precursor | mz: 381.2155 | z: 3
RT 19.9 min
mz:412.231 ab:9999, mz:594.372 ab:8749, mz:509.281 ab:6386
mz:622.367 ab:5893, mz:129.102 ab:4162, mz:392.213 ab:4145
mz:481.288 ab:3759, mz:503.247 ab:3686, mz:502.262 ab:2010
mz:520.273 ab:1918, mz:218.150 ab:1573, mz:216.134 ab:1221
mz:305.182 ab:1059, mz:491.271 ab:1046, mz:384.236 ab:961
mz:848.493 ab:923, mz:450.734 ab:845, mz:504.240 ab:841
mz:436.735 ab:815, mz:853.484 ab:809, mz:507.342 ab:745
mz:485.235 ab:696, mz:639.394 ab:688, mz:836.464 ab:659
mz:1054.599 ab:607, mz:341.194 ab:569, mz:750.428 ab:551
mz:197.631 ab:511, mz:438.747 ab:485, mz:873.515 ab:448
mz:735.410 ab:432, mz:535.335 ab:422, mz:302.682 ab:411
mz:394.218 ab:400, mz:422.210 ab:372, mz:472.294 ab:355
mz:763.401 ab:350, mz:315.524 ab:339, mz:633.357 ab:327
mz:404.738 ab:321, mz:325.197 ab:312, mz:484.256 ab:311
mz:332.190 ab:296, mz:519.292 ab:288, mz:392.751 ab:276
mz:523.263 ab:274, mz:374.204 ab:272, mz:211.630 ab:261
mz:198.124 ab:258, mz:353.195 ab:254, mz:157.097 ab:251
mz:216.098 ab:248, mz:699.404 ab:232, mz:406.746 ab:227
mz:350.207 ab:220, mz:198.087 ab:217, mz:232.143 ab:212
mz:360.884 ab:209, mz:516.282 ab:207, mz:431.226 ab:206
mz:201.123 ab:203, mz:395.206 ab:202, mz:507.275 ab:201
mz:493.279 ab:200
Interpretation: SPRAPLQSSKA 99%
Modified residues: none
Monoisotopic mass: 1140.6251 Da
Matched intensity: 76%
Cleavages seen: 8 of 10
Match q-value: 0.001
Taxon: Homo sapiens
Ions assigned: 412.231 b4; 594.372 a6; 509.281 b5; 622.367 b6; 392.213 y4; 481.288 a5; 503.247 y5-NH3; 502.262 y5-H2O; 520.273 y5; 218.150 y2; 216.134 SK internal; 305.182 y3; 491.271 b5-H2O; 384.236 a4; 1054.599 y10; 341.194 b3; 750.428 b7; 535.335 PRAPL internal; 302.682 b6-H2O(2+); 394.218 b4-H2O; 633.357 y6; 325.197 PRA internal; 519.292 y10-NH3(2+); 374.204 y4-H2O; 198.124 SK-H2O internal; 157.097 a2; 216.098 QS internal; 198.087 QS-H2O internal; 431.226 QSSK internal; 201.123 y2-NH3; 395.206 b4-NH3

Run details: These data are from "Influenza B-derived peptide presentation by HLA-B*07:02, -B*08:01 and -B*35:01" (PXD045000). The sample was obtained from Homo sapiens. Conditions of this sample: strain: C1R.B*07:02; material: B-lymphoblastoid cells; genotype: transfected with HLA-B*07:02; treatment: uninfected; extract: HLA class I peptides immunopurified with W6/32 antibody; fraction: pool 6. Digestion: none; peptides measured without protease treatment. The peptides were measured on Q Exactive.